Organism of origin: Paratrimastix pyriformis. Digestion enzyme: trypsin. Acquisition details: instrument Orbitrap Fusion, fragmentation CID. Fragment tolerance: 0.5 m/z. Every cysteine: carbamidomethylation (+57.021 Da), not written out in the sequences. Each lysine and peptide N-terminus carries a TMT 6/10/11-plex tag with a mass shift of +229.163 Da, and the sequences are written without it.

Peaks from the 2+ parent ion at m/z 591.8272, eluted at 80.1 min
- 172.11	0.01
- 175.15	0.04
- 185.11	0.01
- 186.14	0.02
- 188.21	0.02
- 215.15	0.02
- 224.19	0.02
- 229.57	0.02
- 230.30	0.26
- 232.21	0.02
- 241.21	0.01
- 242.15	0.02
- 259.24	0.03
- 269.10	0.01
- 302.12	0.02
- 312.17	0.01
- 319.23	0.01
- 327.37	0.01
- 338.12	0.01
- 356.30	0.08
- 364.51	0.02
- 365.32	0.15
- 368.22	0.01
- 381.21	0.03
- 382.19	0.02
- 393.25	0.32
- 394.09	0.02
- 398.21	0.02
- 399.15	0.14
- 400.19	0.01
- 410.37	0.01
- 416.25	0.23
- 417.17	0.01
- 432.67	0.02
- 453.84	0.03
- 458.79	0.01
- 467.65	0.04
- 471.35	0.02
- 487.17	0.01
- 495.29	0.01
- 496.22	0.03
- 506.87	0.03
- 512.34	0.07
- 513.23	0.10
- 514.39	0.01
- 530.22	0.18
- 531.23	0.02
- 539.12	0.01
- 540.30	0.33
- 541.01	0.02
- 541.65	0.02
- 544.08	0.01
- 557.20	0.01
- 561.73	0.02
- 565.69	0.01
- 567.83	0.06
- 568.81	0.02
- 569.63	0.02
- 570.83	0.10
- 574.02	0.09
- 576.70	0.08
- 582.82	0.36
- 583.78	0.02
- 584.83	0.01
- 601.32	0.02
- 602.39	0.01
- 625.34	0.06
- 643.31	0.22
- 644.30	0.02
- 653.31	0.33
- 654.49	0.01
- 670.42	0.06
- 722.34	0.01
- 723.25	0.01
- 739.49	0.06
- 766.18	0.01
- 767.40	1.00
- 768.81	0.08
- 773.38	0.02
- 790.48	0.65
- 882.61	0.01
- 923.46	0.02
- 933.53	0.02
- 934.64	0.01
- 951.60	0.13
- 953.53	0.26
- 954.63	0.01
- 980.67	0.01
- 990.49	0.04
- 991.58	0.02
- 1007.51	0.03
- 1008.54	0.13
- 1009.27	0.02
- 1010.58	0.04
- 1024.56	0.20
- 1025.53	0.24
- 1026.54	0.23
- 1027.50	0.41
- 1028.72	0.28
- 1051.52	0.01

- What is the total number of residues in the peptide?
  A total of 8 residues.

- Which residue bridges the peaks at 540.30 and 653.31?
  The spacing comes out at 113.01. That corresponds to leucine or isoleucine (L/I), residue mass 113.08.

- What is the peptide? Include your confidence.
  YFINPSGR
Confidence in the match: very strong, 99%
Could also be: n/a

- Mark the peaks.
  [(175.15, "y1 +R"), (232.21, "y2 +G"), (416.25, "y4 +PS"), (530.22, "y5 +N"), (643.31, "y6 +I"), (790.48, "y7 +F"), (393.25, "b1 +Y"), (540.30, "b2 +F"), (653.31, "b3 +I"), (767.40, "b4 +N"), (951.60, "b6 +PS"), (1008.54, "b7 +G"), (215.15, "y2-NH3"), (302.12, "y3-NH3"), (398.21, "y4-H2O"), (399.15, "y4-NH3"), (513.23, "y5-NH3"), (990.49, "b7-H2O"), (365.32, "a1"), (739.49, "a4"), (582.82, "precursor-H2O^2+"), (394.09, "b1 13C"), (400.19, "y4-NH3 13C"), (417.17, "y4 13C"), (514.39, "y5-NH3 13C"), (531.23, "y5 13C"), (644.30, "y6 13C"), (654.49, "b3 13C")]

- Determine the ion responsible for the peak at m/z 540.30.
  The ion b2 gives the peak at m/z 540.30; it corresponds to the first 2 residues (YF), charge 1+.